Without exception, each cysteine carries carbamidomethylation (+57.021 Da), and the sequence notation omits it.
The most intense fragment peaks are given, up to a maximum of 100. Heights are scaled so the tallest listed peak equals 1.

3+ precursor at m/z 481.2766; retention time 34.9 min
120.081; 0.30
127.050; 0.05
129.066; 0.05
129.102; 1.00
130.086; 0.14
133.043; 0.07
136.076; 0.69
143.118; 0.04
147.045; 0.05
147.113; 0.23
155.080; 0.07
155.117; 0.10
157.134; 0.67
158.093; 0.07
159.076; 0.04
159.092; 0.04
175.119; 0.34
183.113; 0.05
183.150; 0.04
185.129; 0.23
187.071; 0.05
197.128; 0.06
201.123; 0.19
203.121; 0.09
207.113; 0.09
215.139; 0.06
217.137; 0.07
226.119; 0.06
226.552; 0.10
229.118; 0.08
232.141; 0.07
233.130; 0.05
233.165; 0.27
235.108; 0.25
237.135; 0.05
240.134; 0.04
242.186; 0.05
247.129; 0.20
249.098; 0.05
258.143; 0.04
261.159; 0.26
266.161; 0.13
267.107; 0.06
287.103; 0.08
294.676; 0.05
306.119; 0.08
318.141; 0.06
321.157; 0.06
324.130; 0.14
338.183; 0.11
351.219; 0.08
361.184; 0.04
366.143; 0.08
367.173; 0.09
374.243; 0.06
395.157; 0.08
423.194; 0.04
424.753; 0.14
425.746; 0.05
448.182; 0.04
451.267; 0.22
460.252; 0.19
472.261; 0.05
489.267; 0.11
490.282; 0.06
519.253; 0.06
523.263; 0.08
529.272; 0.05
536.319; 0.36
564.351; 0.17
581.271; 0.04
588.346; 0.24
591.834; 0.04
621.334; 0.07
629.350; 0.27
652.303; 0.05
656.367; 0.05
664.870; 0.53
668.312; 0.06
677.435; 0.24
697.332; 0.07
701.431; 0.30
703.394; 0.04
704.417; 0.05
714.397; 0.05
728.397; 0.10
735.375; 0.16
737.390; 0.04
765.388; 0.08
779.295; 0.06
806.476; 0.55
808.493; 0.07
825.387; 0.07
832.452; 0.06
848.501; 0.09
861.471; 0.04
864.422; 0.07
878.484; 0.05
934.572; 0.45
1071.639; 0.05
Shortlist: {"LAGEHKELLLYR": "confident"}
PTMs: none; Theoretical neutral mass: 1440.8089 Da; Error: -0.6 ppm; From protein: 2-C-methyl-D-erythritol 2,4-cyclodiphosphate synthase (ispF, H9U9N6); Protein's organism: Fervidobacterium pennivorans; Observed mass: 1440.808 Da; Cleavage: one end was not made by the enzyme; Order not fixed by the main ion series: G3-E4
Marked peaks: [(175.119, "y1"), (338.183, "y2"), (451.267, "y3"), (564.351, "y4"), (677.435, "y5"), (806.476, "y6"), (934.572, "y7"), (1071.639, "y8"), (536.319, "y8^2+"), (629.350, "y10^2+"), (664.870, "y11^2+"), (185.129, "b2"), (765.388, "b7"), (158.093, "y1-NH3"), (321.157, "y2-NH3"), (591.834, "y9-H2O^2+"), (157.134, "a2"), (737.390, "a7"), (306.119, "int GEH-H2O"), (324.130, "int GEH"), (136.076, "Y immonium")]

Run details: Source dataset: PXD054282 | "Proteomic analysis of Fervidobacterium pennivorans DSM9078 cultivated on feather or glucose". organism=Fervidobacterium pennivorans DSM 9078. Experimental condition: strain: DSM 9078; genome: CP003260. Digestion of the proteins employed trypsin. These spectra were measured on Orbitrap Exploris 480.